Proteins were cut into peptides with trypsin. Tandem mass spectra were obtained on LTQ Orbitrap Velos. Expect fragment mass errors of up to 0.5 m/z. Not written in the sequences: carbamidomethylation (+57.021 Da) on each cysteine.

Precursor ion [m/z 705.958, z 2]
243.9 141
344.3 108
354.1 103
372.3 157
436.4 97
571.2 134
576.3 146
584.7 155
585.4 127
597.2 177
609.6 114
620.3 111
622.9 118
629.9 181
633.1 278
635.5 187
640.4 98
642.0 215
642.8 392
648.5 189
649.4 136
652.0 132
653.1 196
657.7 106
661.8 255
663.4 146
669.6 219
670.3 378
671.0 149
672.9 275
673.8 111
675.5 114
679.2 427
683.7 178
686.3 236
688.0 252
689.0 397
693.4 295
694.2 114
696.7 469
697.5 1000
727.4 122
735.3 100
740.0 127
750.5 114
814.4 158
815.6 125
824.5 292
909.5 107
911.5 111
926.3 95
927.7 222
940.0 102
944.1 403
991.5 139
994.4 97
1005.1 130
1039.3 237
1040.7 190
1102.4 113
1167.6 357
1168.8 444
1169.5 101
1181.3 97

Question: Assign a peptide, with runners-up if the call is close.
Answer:
#1 LKELINISKKPK	secure

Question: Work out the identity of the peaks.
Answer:
- y3, 372.3
- y7, 814.4
- y8, 927.7
- y9, 1040.7
- y10, 1169.5
- y10 2+, 585.4
- b5, 597.2
- b7, 824.5
- b8, 911.5
- b10, 1167.6
- b6-H2O, 693.4
- b3-NH3 or y3-H2O, 354.1
- prec-H2O 2+, 696.7

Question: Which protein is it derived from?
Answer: DNA-directed RNA polymerase II subunit RPB1 (POLR2A, P24928), residues 1124 to 1135.

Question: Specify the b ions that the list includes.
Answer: b5, b7, b8 and b10.

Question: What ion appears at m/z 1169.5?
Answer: m/z 1169.5 represents y10, namely the last 10 residues (ELINISKKPK), charge 1+.

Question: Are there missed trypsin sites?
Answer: The enzyme failed to cut after K2 and K9, giving a count of 2.